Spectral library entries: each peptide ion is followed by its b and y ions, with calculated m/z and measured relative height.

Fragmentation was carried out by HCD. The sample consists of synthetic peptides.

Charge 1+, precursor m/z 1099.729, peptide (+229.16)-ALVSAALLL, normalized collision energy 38
301.207; 0.80 [b1]
414.291; 1.00 [b2]
513.360; 0.35 [b3]
600.392; 0.43 [b4]
671.429; 0.91 [b5]
742.466; 0.84 [b6]
855.550; 0.75 [b7]
968.634; 0.24 [b8]

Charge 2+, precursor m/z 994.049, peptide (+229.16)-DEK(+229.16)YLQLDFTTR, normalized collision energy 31
175.119; 0.02 [y1]
524.283; 0.07 [y4]
732.411; 0.02 [b8++]
757.432; 0.01 [y10++]
821.954; 0.07 [y11++]
993.536; 0.30 [y8]
994.561; 1.00 [b4]
1463.815; 0.04 [b8]

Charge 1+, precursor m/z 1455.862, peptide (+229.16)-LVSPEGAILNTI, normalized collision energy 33
233.150; 0.01 [y2]
343.254; 0.50 [b1]
347.193; 0.01 [y3]
442.323; 0.67 [b2]
460.277; 0.01 [y4]
529.355; 0.88 [b3]
626.407; 0.02 [b4]
755.450; 0.39 [b5]
812.472; 0.32 [b6]
883.509; 1.00 [b7]
927.515; 0.14 [y9]
996.593; 0.77 [b8]
1014.547; 0.05 [y10]
1109.677; 0.40 [b9]
1223.720; 0.27 [b10]
1324.767; 0.10 [b11]

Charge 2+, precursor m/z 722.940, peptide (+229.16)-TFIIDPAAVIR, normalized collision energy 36
175.119; 0.19 [y1]
288.203; 0.02 [y2]
331.218; 0.17 [b1]
387.271; 0.01 [y3]
478.286; 0.14 [b2]
591.370; 0.12 [b3]
626.398; 1.00 [y6]
704.454; 0.05 [b4]
741.425; 0.02 [y7]
819.481; 0.36 [b5]
854.509; 0.02 [y8]
967.594; 0.02 [y9]
987.571; 0.01 [b7]
1058.608; 0.02 [b8]
1114.662; 0.02 [y10]

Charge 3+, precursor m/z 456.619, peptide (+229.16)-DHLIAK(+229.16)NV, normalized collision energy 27
118.086; 0.01 [y1]
232.129; 0.08 [y2]
241.632; 0.18 [b2++]
298.174; 0.65 [b3++]
345.197; 0.08 [b1]
354.716; 0.32 [b4++]
387.258; 0.05 [y5++]
390.234; 0.14 [b5++]
443.800; 0.01 [y6++]
482.256; 1.00 [b2]
568.863; 0.15 [b6++]
589.387; 0.31 [y3]
595.340; 0.55 [b3]
625.885; 0.02 [b7++]
660.424; 0.75 [y4]
708.424; 0.02 [b4]
773.508; 0.18 [y5]

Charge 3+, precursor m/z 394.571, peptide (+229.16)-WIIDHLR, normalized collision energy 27
175.119; 0.21 [y1]
213.135; 0.53 [y3++]
270.648; 0.20 [y4++]
288.203; 0.33 [y2]
327.190; 0.12 [y5++]
383.732; 0.01 [y6++]
416.250; 0.63 [b1]
425.262; 0.69 [y3]
447.755; 0.06 [b5++]
504.297; 0.01 [b6++]
529.334; 1.00 [b2]
540.289; 0.78 [y4]
642.418; 0.07 [b3]
653.373; 0.14 [y5]
757.445; 0.14 [b4]
766.457; 0.02 [y6]

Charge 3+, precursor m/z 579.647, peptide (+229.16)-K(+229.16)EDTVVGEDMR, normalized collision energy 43
175.119; 0.25 [y1]
294.218; 0.02 [b1++]
306.159; 1.00 [y2]
358.739; 0.04 [b2++]
416.252; 0.52 [b3++]
421.186; 0.04 [y3]
466.776; 0.22 [b4++]
516.310; 0.13 [b5++]
565.845; 0.04 [b6++]
594.355; 0.04 [b7++]
607.250; 0.03 [y5]
658.877; 0.02 [b8++]
706.319; 0.03 [y6]
716.390; 0.05 [b9++]
805.387; 0.01 [y7]
831.498; 0.02 [b3]
906.435; 0.04 [y8]
932.545; 0.01 [b4]
1021.462; 0.01 [y9]

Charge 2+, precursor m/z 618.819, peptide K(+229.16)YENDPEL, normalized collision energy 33
261.145; 0.05 [y2]
358.197; 0.58 [y3]
440.224; 0.05 [b5++]
473.224; 0.05 [y4]
488.750; 0.03 [b6++]
521.328; 0.19 [b2]
553.272; 0.03 [b7++]
650.371; 0.15 [b3]
764.414; 0.18 [b4]
879.441; 1.00 [b5]

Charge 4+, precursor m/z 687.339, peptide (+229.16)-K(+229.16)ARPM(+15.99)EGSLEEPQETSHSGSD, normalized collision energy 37
134.045; 0.07 [y1]
221.077; 0.12 [y2]
345.638; 0.02 [y7++]
365.130; 0.06 [y4]
396.571; 0.02 [b6+++]
407.787; 0.04 [b3++]
444.588; 0.20 [b8+++]
482.283; 0.21 [b9+++]
502.189; 0.33 [y5]
522.715; 0.44 [y10++]
525.297; 0.52 [b10+++]
568.311; 0.35 [b11+++]
587.428; 0.03 [b1]
589.221; 0.20 [y6]
594.352; 0.04 [b6++]
600.662; 0.03 [b12+++]
622.863; 0.05 [b7++]
643.349; 0.04 [b13+++]
666.379; 0.47 [b8++]
690.269; 0.28 [y7]
722.921; 0.47 [b9++]
787.442; 1.00 [b10++]
814.566; 0.03 [b3]
819.312; 0.36 [y8]
851.964; 0.99 [b11++]
947.370; 0.10 [y9]
964.519; 0.03 [b13++]
1044.423; 0.24 [y10]

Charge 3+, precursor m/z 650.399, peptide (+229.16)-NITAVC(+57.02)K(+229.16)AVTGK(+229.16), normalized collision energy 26
344.213; 0.24 [b1]
376.276; 0.12 [y1]
433.297; 0.24 [y2]
457.297; 0.27 [b2]
531.358; 0.18 [y6++]
534.345; 0.58 [y3]
611.373; 0.30 [y7++]
623.373; 0.42 [b7++]
629.382; 0.36 [b4]
633.413; 0.30 [y4]
658.892; 0.48 [b8++]
660.907; 0.15 [y8++]
696.426; 0.15 [y9++]
704.450; 0.24 [y5]
708.426; 1.00 [b9++]
728.450; 0.09 [b5]
746.950; 0.64 [y10++]
758.950; 0.36 [b10++]
803.492; 0.30 [y11++]
888.481; 0.09 [b6]

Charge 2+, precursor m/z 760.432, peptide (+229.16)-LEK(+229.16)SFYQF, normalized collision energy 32
166.086; 0.02 [y1]
294.145; 0.04 [y2]
343.254; 0.11 [b1]
458.797; 0.13 [b4++]
472.297; 0.11 [b2]
532.331; 0.43 [b5++]
613.863; 0.63 [b6++]
677.892; 1.00 [b7++]
829.555; 0.04 [b3]
916.587; 0.05 [b4]
1048.567; 0.10 [y6]
1063.655; 0.08 [b5]
1177.609; 0.12 [y7]
1226.719; 0.09 [b6]